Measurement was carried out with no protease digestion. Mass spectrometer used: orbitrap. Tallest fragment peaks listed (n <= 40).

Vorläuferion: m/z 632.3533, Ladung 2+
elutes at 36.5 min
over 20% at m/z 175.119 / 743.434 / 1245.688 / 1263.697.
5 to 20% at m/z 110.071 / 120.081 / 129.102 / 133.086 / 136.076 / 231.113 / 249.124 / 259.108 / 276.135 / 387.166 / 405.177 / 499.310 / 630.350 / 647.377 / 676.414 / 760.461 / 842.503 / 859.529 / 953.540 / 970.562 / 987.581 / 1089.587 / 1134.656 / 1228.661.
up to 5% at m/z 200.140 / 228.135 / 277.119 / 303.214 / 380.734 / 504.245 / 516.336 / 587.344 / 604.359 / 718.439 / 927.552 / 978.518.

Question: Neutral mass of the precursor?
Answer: 1262.692 Da, obtained as 2 × (m/z − 1.00728).

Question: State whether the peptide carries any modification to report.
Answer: No modification to report.

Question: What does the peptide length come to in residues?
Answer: Residues: 10.

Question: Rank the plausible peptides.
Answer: EFQVIMGRKR
Conf.: secure, 99%

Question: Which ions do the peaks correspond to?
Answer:
F immonium: 120.081
y1: 175.119
int(QV-CO): 200.140
int(QV): 228.135
a2: 249.124
b2-H2O: 259.108
int(FQ): 276.135
b2: 277.119
y2: 303.214
y6++: 380.734
b3-H2O: 387.166
b3: 405.177
y4-NH3: 499.310
b4: 504.245
y4: 516.336
y5-NH3: 630.350
y5: 647.377
y6-NH3: 743.434
y6: 760.461
y7-NH3: 842.503
y7: 859.529
y8-NH3: 970.562
y8: 987.581
b9: 1089.587
y9: 1134.656
precursor: 1263.697

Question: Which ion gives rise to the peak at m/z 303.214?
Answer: Assignment for m/z 303.214: y2, i.e. the last 2 residues (KR), charge 1+.

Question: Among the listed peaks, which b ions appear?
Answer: b2, b3, b4 and b9.

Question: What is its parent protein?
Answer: TRPM8 channel-associated factor 1 (TCAF1, Q9Y4C2), residues 420 to 429.

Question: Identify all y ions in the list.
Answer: y1, y2, y4, y5, y6, y7, y8 and y9.